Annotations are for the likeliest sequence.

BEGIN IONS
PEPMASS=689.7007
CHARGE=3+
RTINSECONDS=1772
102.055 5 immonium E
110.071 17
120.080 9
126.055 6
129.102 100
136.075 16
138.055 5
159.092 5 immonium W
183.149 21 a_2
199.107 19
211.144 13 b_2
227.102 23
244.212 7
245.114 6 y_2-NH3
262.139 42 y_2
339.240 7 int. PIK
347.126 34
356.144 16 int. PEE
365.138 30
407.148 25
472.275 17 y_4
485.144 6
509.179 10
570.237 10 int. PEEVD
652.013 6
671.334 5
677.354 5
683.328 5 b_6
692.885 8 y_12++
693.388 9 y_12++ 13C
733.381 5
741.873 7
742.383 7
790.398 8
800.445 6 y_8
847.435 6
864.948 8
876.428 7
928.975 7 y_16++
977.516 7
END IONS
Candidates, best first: {"LPEEVDWRNKGAVTPIKD": "90%"}
Explained intensity: 32%
Bonds covered: 5 of 17
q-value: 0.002
Protein: Cathepsin L-like protein (A0A6G7S618)
Residues: 119-136
Protein's organism: Diaphorina citri
Stretches of unproven order: L1-P2, E3-D6, W7-K10, G11-T14, P15-I16, K17-D18

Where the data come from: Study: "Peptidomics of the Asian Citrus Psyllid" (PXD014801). Taxonomy: Diaphorina citri. Was there a digestion step? No, the peptides were measured without protease treatment. The instrument in this experiment was Orbitrap Fusion Lumos.